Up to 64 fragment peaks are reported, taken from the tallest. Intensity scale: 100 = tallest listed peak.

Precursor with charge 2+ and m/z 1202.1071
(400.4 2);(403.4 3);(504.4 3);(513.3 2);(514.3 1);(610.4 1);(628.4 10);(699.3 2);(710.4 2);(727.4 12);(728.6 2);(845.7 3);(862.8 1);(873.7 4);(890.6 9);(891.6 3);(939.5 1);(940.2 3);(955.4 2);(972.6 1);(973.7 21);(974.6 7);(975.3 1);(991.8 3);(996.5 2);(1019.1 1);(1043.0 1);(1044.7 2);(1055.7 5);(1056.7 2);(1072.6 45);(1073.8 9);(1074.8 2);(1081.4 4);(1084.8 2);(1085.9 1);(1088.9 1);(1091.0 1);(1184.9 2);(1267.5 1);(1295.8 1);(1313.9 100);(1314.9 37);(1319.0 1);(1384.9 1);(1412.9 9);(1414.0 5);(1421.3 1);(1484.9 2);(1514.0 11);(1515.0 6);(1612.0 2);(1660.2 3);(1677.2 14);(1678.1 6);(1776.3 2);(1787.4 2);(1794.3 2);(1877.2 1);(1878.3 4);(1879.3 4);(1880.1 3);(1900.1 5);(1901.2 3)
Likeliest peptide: [+57.0215]-VGGELDVYTVPELEEVLTPMR [65%]
Precursor neutral mass: 2402.200 Da
Marked peaks: 400.4 b4, 403.4 y3, 504.4 y4, 513.3 b5, 628.4 b6, 727.4 b7, 728.6 b7 isotope, 845.7 y7, 890.6 b8, 891.6 b8 isotope, 973.7 b9-H2O, 991.8 b9, 1072.6 b10-H2O, 1073.8 b10-H2O isotope, 1295.8 y11-H2O, 1313.9 y11, 1314.9 y11 isotope, 1412.9 y12, 1414.0 y12 isotope, 1514.0 y13, 1515.0 y13 isotope, 1677.2 y14, 1678.1 y14 isotope, 1900.1 b17, 1901.2 b17 isotope

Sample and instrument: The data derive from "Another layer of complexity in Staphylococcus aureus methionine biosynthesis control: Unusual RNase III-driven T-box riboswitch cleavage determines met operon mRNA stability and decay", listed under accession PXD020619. This one is from Staphylococcus aureus subsp. aureus str. Newman. Digest: trypsin. MS/MS fragmentation: CID. Fragment masses are of low resolution, good to about 0.5 m/z.